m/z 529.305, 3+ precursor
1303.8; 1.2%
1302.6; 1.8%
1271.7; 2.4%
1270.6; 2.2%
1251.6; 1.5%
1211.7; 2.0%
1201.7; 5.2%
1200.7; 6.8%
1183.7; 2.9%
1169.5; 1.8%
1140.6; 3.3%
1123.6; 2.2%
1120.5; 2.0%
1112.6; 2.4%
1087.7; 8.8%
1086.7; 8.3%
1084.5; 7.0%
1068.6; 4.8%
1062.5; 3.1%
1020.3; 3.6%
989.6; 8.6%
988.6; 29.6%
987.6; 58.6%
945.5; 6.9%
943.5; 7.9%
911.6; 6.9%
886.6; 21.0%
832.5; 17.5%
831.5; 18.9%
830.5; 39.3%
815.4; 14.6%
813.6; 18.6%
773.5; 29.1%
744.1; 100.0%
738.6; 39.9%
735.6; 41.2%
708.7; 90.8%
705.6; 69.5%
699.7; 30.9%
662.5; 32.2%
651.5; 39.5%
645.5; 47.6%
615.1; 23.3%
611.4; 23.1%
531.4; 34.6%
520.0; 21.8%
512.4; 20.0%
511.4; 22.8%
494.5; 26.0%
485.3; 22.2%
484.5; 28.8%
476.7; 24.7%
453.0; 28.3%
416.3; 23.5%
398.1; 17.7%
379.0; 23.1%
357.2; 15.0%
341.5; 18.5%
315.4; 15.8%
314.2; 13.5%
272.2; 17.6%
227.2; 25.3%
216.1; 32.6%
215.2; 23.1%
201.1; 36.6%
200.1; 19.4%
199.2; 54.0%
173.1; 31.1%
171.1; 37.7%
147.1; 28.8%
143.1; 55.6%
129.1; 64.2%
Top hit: VANTNVTLQALRGTK
Estimated probability: 99%
Mods: none | Molecular formula: C67H120N22O22 | Calculated monoisotopic mass: 1584.8948 Da | Matched intensity: 40% | Bond coverage: 10 of 14 | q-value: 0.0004 | Species: Mus musculus
Fragment annotation:
ion	m/z
y1+ +K	147.1
y6+	645.5
y7+ +Q	773.5
y8+ +L	886.6
y9+ +T	987.6
y9++	494.5
y10+ +V	1086.7
y11+ +N	1200.7
y12++ +T	651.5
y13++ +N	708.7
y14++ +A	744.1
b2+ +VA	171.1
b8+	813.6
y1-H2O+	129.1
y10-H2O+	1068.6
y11-NH3+	1183.7
a2+	143.1
y9+ isotope	988.6
y11+ isotope	1201.7

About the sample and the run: The sample was obtained from Mus musculus. Experimental condition: strain: TX1072 female embryonic stem cell line or derived clone; material: embryonic stem cell nuclear extract; extract: anti-FLAG immunoprecipitation, on-bead digest. Peptides were produced with trypsin as the protease. MS2 spectra: HCD, acquired on Orbitrap Fusion. Fragments were measured at unit resolution, so match them within 0.5 m/z.